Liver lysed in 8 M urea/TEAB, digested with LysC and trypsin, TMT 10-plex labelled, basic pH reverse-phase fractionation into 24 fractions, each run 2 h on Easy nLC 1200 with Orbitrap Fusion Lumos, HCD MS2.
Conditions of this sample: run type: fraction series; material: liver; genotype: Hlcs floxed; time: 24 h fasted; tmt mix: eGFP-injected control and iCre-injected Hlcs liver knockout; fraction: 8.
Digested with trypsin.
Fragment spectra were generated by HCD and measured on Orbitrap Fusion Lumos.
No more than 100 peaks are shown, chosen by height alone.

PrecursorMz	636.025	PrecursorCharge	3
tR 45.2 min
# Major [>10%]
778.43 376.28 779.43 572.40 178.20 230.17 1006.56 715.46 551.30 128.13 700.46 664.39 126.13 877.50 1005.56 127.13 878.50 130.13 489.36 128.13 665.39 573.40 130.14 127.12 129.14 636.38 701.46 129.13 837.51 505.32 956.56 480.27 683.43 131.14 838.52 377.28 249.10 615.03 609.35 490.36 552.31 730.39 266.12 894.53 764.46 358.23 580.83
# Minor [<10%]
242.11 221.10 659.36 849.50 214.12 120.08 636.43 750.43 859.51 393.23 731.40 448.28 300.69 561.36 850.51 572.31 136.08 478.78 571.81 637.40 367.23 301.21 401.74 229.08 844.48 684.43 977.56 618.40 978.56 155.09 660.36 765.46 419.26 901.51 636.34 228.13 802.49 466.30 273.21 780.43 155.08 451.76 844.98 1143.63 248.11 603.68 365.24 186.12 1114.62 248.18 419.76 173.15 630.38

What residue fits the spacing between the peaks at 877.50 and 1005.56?
The two peaks differ by 128.06; this matches glutamine (Q), residue mass 128.06.

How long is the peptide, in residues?
Number of residues: 12.

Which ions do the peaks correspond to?
376.28 y1 +K(tmt)
489.36 y2 +L
764.46 y4 +QM(ox)
901.51 y5 +H
393.23 b1 +(tmt)-Y
480.27 b2 +S
551.30 b3 +A
664.39 b4 +L
778.43 b5 +N
877.50 b6 +V
1005.56 b7 +Q
571.81 b8 2+ +H
572.40 y3-CH4SO
700.46 y4-CH4SO
837.51 y5-CH4SO
365.24 a1
750.43 a5
849.50 a6
977.56 a7
136.08 Imm-Y
230.17 intact tag
126.13 reporter
127.12 reporter
127.13 reporter
128.13 reporter
128.13 reporter
129.13 reporter
129.14 reporter
130.13 reporter
130.14 reporter
131.14 reporter
377.28 y1 M+1
490.36 y2 M+1
552.31 b3 M+1
572.31 b8 2+ M+1
573.40 y3-CH4SO M+1
665.39 b4 M+1
701.46 y4-CH4SO M+1
765.46 y4 M+1
779.43 b5 M+1
780.43 b5 M+2
838.52 y5-CH4SO M+1
850.51 a6 M+1
878.50 b6 M+1
978.56 a7 M+1
1006.56 b7 M+1

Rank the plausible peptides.
  (tmt)-YSALNVQHQM(ox)LK(tmt), almost certain, 99%

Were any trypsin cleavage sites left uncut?
No, none.

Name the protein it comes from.
Golgi integral membrane protein 4 (Golim4, Q8BXA1), residues 111 to 122.

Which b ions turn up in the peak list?
b1, b2, b3, b4, b5, b6, b7 and b8.

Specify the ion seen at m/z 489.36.
It is y2 at m/z 489.36: the last 2 residues (LK), charge 1+.